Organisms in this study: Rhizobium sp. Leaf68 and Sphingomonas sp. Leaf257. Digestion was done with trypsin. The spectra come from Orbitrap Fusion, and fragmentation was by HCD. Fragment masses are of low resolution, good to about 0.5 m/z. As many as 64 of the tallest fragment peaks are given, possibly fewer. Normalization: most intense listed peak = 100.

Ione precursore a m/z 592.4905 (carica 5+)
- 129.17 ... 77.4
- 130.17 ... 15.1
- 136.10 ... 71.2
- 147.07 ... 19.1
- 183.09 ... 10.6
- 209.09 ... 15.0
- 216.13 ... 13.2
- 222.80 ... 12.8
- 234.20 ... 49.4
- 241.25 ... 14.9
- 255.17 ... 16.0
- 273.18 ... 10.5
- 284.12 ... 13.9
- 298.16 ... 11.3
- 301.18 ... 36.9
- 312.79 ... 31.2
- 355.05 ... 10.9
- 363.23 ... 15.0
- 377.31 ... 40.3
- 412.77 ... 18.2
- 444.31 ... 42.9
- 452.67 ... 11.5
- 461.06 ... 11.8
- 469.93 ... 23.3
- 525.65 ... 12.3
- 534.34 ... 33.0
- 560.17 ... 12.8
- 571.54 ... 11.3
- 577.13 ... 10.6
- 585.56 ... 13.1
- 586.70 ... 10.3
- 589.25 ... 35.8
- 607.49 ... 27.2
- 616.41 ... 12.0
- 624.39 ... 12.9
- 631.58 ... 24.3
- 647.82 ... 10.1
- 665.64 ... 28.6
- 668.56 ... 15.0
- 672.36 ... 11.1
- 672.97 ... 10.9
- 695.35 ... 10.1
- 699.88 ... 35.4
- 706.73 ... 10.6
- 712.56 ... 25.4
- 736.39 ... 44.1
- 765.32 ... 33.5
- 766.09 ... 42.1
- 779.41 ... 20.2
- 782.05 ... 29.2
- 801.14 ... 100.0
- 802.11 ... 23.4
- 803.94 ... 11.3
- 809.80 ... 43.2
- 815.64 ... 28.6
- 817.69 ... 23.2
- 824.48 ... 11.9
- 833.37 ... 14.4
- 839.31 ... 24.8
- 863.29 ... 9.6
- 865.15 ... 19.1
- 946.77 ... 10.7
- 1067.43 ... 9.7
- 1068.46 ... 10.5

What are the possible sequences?
YHAHDEANEYKAGETVRIEETAPISK [99%]

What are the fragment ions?
y1-H2O+ at 129.17, immonium Y at 136.10, y1+ at 147.07, y2-H2O+ at 216.13, y4++ at 222.80, y2+ at 234.20, b4++ at 255.17, a2+ at 273.18, b2+ at 301.18, b5++ at 312.79, b6++ at 377.31, b7++ at 412.77, y4+ at 444.31, b8++ at 469.93, b9++ or y15+++ at 534.34, precursor-H2O^5 at 589.25, y6+ at 616.41, b5+ at 624.39, y17+++ at 631.58, y19+++ at 712.56, y20+++ at 736.39, y14++ at 765.32, y21+++ at 779.41, y15++ at 801.14, b21+++ at 815.64, y22+++ at 817.69, b7+ at 824.48, b22+++ at 839.31, y23+++ at 863.29, y16++ at 865.15, y17++ at 946.77, b9+ at 1067.43, y19++ at 1068.46

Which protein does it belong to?
Small ribosomal subunit protein uS17 (rpsQ, A0ABU5LV96, Sphingomonas sanguinis), residues 42 to 67 (shared; other genes: 1).

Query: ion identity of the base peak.
At m/z 801.14 the ion is y15++, which denotes the last 15 residues (AGETVRIEETAPISK), charge 2+.

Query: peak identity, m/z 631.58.
Ion: y17+++. m/z: 631.58. Corresponds to the last 17 residues (YKAGETVRIEETAPISK), charge 3+.

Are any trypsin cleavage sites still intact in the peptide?
The enzyme failed to cut after K11 and R17, giving a count of 2.